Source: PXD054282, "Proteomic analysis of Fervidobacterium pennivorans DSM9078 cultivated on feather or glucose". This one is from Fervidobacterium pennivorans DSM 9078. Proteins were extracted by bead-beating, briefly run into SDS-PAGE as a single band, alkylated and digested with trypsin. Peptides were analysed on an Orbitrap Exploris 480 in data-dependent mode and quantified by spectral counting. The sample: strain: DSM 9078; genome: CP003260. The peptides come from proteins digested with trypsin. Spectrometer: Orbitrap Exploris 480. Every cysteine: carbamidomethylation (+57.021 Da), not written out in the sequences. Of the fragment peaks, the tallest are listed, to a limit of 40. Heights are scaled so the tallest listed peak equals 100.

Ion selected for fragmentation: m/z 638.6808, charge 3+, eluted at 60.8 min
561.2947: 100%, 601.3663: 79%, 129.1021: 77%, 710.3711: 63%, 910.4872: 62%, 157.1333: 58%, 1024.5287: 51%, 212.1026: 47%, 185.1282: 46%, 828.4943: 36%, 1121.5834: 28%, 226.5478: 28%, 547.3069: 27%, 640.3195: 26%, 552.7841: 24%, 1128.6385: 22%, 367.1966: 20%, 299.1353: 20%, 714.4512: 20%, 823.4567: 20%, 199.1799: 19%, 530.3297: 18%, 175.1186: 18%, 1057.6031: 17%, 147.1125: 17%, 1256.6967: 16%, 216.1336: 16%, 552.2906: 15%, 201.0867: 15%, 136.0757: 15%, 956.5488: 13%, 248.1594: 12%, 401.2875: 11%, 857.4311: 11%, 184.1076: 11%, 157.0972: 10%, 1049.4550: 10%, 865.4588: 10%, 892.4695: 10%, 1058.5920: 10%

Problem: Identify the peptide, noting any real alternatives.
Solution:
  LAEESKQATQNIAEILR	99%

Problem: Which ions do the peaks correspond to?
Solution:
157.1333,a2
175.1186,y1
185.1282,b2
401.2875,y3
530.3297,y4
601.3663,y5
714.4512,y6
828.4943,y7
857.4311,b8
865.4588,y15^2
892.4695,y16-NH3^2
956.5488,y8
1057.6031,y9
1128.6385,y10
1256.6967,y11
Apparently also in the isolation window: GVPNSIYGELTK (2+), giving y1 147.1125, b2 157.0972, y2 248.1594, y5 547.3069, y6 710.3711, y7 823.4567, y8 910.4872, y9 1024.5287, y10 1121.5834